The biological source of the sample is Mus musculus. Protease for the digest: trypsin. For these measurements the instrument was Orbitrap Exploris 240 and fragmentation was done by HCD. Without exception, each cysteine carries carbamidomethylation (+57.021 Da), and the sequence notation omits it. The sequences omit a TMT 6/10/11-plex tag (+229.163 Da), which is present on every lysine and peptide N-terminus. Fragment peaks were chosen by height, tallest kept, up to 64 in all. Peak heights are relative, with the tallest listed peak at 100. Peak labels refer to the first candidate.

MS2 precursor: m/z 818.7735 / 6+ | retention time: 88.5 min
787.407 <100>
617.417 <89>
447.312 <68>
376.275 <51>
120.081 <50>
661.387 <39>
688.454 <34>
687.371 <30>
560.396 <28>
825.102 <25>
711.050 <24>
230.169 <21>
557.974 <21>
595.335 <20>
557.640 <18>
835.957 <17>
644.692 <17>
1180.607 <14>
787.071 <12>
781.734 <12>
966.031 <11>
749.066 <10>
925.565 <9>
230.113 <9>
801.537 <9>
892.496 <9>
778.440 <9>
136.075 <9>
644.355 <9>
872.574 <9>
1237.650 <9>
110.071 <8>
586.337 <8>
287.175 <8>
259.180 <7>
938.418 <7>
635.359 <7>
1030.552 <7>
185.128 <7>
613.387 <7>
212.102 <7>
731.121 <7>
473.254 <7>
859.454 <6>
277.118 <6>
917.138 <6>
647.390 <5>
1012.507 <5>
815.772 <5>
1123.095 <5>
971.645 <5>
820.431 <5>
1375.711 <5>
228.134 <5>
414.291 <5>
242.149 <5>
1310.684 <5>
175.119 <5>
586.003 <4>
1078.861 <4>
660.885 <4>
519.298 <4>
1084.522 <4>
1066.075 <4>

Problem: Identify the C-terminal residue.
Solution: The residue is lysine (K).

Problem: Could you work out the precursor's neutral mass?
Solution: First m/z − 1.00728, then × 6: 4906.597 Da.

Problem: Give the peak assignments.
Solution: 787.407 b17^3, 617.417 y4, 447.312 y2, 376.275 y1, 120.081 F immonium, 661.387 b8^2, 688.454 y5, 687.371 b14^3, 560.396 y3, 825.102 b18^3, 711.050 b15^3, 230.169 whole tag, 557.974 b11^3 iso1, 595.335 b12^3, 557.640 b11^3, 835.957 b11^2, 644.692 b13^3 iso1, 1180.607 b17^2, 966.031 b13^2, 749.066 b16^3, 230.113 internal-TQ, 801.537 y6, 892.496 b12^2, 778.440 b10^2, 136.075 Y immonium, 644.355 b13^3, 872.574 y7, 110.071 H immonium, 1030.552 b14^2, 185.128 internal-AL, 613.387 b4, 212.102 internal-TQ-H2O, 277.118 internal-FE, 917.138 b20^3, 815.772 precursor-H2O^6, 1123.095 b16^2, 971.645 y8, 228.134 internal-QV, 414.291 b2, 242.149 internal-IQ, 1310.684 b19^2, 519.298 b10^3, 1066.075 b15^2

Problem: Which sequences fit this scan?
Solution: AIQAYGMKPHDIFEANDLFENGNMTQVQTTLVALAGLAK (prob. 99%)